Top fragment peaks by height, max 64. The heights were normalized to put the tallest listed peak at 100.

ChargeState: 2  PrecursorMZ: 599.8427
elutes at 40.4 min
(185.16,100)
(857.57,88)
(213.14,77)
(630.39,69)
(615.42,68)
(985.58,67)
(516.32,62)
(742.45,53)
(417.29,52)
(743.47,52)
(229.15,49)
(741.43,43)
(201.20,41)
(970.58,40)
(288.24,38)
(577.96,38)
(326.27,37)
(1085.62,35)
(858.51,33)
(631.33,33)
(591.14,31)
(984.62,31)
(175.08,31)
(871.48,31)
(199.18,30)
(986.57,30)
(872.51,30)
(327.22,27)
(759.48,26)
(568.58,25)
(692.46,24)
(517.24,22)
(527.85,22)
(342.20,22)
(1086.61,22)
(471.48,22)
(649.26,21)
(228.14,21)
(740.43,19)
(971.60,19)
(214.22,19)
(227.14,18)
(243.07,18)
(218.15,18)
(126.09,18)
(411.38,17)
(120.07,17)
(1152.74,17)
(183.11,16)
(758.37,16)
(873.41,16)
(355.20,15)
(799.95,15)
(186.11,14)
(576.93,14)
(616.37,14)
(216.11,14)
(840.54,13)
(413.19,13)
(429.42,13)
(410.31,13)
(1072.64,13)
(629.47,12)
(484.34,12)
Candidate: IDINQVVEIR
Confidence: firm
Formula: C52H91N15O17
Calculated mass: 1197.6717 Da
Precursor mass error: -0.7 ppm
Explained intensity: 38%
Cleavages seen: 9 of 9
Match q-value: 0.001
Observed mass: 1197.671 Da
Residues whose order the peaks leave open: none
Peak annotations: 175.08 -> y(1), 201.20 -> a(2), 229.15 -> b(2), 288.24 -> y(2), 342.20 -> b(3), 417.29 -> y(3), 429.42 -> y(7) 2+, 516.32 -> y(4), 517.24 -> y(4) M+1, 591.14 -> parent-H2O 2+, 615.42 -> y(5), 616.37 -> y(5) M+1, 743.47 -> y(6), 857.57 -> y(7), 858.51 -> y(7) M+1, 970.58 -> y(8), 971.60 -> y(8) M+1, 1085.62 -> y(9), 1086.61 -> y(9) M+1

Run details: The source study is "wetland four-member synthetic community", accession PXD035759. Conditions of this sample: organism: Ruminiclostridium cellulolyticum + Desulfovibrio vulgaris + Methanospirillum hungatei + Methanosaeta concilii; strain: H10 + Hildenborough + JF-1 + GP6; material: cells (quad-culture cell pellet); medium: modified VM medium with 10 g/L cellulose. Protease for the digest: trypsin. Acquisition: HCD on LTQ Orbitrap Elite. Fragments were measured at unit resolution, so match them within 0.5 m/z.